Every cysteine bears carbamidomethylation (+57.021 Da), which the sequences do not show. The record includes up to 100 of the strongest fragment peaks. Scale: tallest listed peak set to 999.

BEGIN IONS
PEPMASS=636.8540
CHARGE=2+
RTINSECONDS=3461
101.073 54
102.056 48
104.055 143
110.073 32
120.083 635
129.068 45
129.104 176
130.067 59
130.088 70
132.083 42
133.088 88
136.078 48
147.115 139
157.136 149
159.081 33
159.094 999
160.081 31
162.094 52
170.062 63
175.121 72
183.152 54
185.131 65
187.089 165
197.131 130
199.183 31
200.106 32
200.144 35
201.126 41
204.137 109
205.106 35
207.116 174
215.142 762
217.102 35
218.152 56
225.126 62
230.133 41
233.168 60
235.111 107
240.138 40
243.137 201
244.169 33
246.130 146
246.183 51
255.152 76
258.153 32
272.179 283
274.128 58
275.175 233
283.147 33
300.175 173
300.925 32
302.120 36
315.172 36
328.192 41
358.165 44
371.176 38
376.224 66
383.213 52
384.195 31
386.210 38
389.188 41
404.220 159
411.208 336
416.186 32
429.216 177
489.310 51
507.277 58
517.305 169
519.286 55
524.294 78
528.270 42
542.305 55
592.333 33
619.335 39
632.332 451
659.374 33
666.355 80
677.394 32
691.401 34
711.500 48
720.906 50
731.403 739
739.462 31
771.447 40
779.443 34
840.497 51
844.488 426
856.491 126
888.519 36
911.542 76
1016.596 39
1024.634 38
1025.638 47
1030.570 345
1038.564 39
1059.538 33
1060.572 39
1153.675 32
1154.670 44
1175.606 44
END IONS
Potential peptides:
  EIWLVDIEAGK - 99%
Modifications: none
Molecular formula: C59H93N13O18
Theoretical neutral mass: 1271.6762 Da
Share of listed intensity explained: 59%
Cleavages seen: 9 of 10
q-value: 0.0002
Neutral mass: 1271.693 Da
Peak labels:
mz,ion
147.115,y1+
204.137,y2+
275.175,y3+
404.220,y4+
517.305,y5+
632.332,y6+
731.403,y7+
844.488,y8+
1030.570,y9+
243.137,b2+
429.216,b3+
542.305,b4+
129.104,y1-H2O+
130.088,y1-NH3+
386.210,y4-H2O+
507.277,y9-NH3++
225.126,b2-H2O+
411.208,b3-H2O+
524.294,b4-H2O+
102.056,a1+
215.142,a2+
101.073,internal AG-CO
129.068,internal AG
272.179,internal IW-CO
300.175,internal IW
328.192,internal LVD
358.165,internal DIE
159.094,imm(W)
Apparently also in the isolation window: FSMTSAQEIATHILGTAK/3 at m/z 636.00, with y2+ 218.152, b2+ 235.111, y4+ 376.224, y5+ 489.310, y9+ 911.542, y10+ 1024.634, y11+ 1153.675

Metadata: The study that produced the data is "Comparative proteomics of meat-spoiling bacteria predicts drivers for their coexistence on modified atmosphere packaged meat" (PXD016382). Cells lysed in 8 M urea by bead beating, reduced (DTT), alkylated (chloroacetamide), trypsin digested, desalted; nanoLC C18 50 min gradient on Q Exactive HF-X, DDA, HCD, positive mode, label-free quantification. Sample details: material: bacterial cells; medium: meat simulation medium; time: exponential growth phase. The protein sample was treated with trypsin for digestion. The instrument was Q Exactive HF-X, and the fragmentation method was HCD.